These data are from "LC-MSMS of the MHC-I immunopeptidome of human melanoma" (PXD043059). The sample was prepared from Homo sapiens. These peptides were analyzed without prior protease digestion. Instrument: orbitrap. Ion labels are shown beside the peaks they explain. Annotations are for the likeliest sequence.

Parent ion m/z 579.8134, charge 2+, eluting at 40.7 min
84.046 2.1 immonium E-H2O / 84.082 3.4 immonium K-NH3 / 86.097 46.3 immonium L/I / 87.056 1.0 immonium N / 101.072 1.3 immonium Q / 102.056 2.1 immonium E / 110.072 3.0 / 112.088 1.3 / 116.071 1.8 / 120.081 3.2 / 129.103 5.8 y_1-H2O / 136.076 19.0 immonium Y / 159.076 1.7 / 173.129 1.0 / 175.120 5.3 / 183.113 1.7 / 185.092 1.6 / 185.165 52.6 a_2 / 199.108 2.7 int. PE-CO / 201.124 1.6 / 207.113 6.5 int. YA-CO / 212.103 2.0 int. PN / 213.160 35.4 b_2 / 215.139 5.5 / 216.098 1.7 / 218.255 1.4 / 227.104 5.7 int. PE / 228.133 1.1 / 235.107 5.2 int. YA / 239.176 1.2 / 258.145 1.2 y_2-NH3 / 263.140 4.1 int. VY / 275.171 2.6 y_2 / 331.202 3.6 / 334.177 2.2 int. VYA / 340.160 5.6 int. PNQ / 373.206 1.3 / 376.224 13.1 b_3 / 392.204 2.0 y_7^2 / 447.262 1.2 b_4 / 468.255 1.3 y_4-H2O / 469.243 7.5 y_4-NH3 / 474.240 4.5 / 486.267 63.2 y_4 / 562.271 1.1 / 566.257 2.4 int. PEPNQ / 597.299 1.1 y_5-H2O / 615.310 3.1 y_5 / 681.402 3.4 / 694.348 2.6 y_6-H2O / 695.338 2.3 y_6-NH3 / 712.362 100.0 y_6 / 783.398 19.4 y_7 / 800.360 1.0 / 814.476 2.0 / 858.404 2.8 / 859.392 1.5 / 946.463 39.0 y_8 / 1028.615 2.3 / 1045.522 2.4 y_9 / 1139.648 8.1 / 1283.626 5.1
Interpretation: IVYAPEPNQK (near certain)
Molecular formula: C53H83N13O16; Share of listed intensity explained: 87%; Bond coverage: 7 of 9; Source protein: Neuropilin-2 (NRP2, O60462); Residues: 58-67; Protein's organism: Homo sapiens; Measured neutral mass: 1157.612 Da